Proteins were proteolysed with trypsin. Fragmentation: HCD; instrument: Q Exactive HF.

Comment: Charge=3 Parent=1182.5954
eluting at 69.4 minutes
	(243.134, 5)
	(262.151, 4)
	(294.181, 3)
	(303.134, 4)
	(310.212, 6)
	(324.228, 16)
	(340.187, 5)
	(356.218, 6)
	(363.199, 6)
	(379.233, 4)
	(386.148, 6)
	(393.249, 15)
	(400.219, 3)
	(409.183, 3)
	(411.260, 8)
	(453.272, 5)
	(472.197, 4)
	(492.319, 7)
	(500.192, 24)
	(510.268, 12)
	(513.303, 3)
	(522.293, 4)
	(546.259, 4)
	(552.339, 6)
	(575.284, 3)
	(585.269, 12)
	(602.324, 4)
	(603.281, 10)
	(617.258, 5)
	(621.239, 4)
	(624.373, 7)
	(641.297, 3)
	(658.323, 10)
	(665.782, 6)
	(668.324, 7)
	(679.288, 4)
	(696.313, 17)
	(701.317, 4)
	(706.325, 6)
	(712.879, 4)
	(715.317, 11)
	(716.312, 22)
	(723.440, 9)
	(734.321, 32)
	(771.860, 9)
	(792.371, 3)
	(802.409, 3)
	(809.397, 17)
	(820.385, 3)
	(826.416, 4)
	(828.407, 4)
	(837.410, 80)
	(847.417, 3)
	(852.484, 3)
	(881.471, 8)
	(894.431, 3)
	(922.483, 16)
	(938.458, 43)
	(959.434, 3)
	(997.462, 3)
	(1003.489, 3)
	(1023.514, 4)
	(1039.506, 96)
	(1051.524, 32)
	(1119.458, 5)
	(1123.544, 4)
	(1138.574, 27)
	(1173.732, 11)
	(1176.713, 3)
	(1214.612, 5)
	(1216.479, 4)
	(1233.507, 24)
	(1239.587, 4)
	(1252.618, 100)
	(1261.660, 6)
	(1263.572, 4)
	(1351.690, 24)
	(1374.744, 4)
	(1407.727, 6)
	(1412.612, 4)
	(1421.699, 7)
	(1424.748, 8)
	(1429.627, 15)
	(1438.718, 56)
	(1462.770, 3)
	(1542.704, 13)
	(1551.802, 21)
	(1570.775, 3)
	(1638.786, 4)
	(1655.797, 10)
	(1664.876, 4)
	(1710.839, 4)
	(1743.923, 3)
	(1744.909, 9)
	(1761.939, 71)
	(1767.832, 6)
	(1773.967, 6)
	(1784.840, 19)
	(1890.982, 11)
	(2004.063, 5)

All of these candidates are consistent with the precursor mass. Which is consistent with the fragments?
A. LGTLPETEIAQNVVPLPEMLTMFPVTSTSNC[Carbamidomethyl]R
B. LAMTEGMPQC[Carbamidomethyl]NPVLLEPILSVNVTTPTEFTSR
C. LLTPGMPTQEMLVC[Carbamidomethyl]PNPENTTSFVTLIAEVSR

B - LAMTEGMPQC[Carbamidomethyl]NPVLLEPILSVNVTTPTEFTSR. Count the b and y ions that match: 0 for A, 26 for B and 1 for C.

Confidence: almost certain
Matched peaks:
- y11, 1252.618
- y9, 1039.506
- y7, 837.410
- y16, 1761.939
- y13, 1438.718
- y8, 938.458
- b7, 734.321
- y10, 1138.574
- y12, 1351.690
- b11, 1233.507
- int(PQC[Carbamidomethyl]N), 500.192
- b7-H2O, 716.312
- y14, 1551.802
- b16, 1784.840
- int(PQC[Carbamidomethyl]NPV), 696.313
- int(PIL), 324.228
- b13, 1429.627
- b14, 1542.704
- y4, 510.268
- b6-H2O, 585.269
- y17, 1890.982
- b6, 603.281
- b15, 1655.797
- y16-NH3, 1744.909
- y16^2, 881.471
- int(PILS), 411.260
- int(PILSVN), 624.373
- y13-NH3, 1421.699
- int(PVLLE), 552.339
- int(LLE), 356.218
- y3, 363.199
- a7, 706.325
- int(PVL), 310.212
- int(PQC[Carbamidomethyl]), 386.148
- int(LE), 243.134
- y18, 2004.063
- int(LLEP), 453.272
- int(LEP), 340.187
- b10, 1119.458
- b11-NH3, 1216.479
- y2, 262.151
- b5, 546.259
- b13-NH3, 1412.612
- y15, 1664.876
- int(SVNV), 400.219
- y7-NH3, 820.385
- y16-H2O, 1743.923
- a6, 575.284
- b9, 959.434